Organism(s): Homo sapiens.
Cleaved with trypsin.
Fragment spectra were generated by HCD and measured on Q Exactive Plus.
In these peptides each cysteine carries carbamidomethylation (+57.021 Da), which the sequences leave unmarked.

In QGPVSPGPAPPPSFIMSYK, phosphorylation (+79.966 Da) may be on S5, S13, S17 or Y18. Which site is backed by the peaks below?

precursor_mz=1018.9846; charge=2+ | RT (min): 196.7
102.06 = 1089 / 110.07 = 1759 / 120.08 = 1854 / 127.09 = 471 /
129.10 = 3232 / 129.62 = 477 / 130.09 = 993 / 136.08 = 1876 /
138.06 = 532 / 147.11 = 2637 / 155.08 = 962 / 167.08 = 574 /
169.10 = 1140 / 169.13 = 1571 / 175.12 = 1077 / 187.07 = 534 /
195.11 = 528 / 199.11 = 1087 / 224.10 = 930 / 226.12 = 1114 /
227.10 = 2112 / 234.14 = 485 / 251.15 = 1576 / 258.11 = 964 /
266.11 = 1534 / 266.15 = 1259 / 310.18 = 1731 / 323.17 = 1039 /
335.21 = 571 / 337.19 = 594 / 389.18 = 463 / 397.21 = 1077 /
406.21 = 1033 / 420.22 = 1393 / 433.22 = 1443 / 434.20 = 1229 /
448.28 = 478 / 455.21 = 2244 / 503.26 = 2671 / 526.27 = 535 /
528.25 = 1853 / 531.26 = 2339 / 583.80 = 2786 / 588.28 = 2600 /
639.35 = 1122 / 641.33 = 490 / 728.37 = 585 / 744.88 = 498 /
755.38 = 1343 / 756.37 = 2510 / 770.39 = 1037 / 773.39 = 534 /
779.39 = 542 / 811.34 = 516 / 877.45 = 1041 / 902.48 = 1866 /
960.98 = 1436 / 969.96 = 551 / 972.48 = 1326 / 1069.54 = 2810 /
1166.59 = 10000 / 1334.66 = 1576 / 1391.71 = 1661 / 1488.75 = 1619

With the modification at S5, the peptide reads QGPVS(+79.97)PGPAPPPSFIMSYK. S5, not S13, is consistent with y10++ at 583.80, y9 at 1069.54 and y10 at 1166.59. The assignment to S5 agrees with y10++ at 583.80, y9 at 1069.54 and y10 at 1166.59, while the assignment to S17 does not. Modification at S5 explains y10++ at 583.80, y9 at 1069.54 and y10 at 1166.59; modification at Y18 does not.

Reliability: firm, 99%
Fragment matches:
120.08  immonium F
127.09  int. GP-CO
129.10  y1-H2O
130.09  y1-NH3
136.08  immonium Y
147.11  y1
155.08  int. GP
169.10  int. PA
195.11  int. PP
226.12  int. GPA
266.11  b3-NH3
266.15  int. PAP
310.18  y2
323.17  int. PGPA
397.21  y3
420.22  int. PGPAP
526.27  y9-H2O++
528.25  y4
583.80  y10++
639.35  int. PPPSFI
641.33  y5
744.88  y14++
770.39  y6-H2O
773.39  b9-H3PO4
779.39  y15-H3PO4++
877.45  y17-H3PO4++
972.48  y8
1069.54  y9
1166.59  y10
1334.66  y12
1391.71  y13
1488.75  y14